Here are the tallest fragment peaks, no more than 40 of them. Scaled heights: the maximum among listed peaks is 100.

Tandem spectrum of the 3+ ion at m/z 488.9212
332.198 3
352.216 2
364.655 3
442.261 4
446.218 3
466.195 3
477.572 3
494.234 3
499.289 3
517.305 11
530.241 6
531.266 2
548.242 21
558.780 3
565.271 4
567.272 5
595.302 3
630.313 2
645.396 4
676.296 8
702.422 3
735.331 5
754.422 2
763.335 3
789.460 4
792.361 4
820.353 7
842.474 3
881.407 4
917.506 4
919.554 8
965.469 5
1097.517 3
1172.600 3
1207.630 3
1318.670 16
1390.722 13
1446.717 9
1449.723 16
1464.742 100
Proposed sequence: ERFDQSGKGKGKAG
P(correct): 99%
Chemical formula: C61H101N21O21; Precursor mass error: -4.3 ppm; Bonds covered: 7 of 13; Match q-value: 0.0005; Protein's organism: Mus musculus; Residues the ladder does not order: E1-D4, G9-K10, G11-K12, A13-G14
Ions assigned:
ion	m/z
y4	332.198
b9-H2O^2	494.234
y6	517.305
b4-H2O	530.241
b4	548.242
b10-NH3^2	558.780
y7	645.396
b5	676.296
y8	702.422
a6	735.331
b6	763.335
y9	789.460
a7	792.361
b7	820.353
y10	917.506
b11-H2O	1172.600
b12	1318.670
p	1464.742

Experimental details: Organism: Mus musculus. Digestion: none; peptides measured without protease treatment. Analysis was carried out on timsTOF Pro.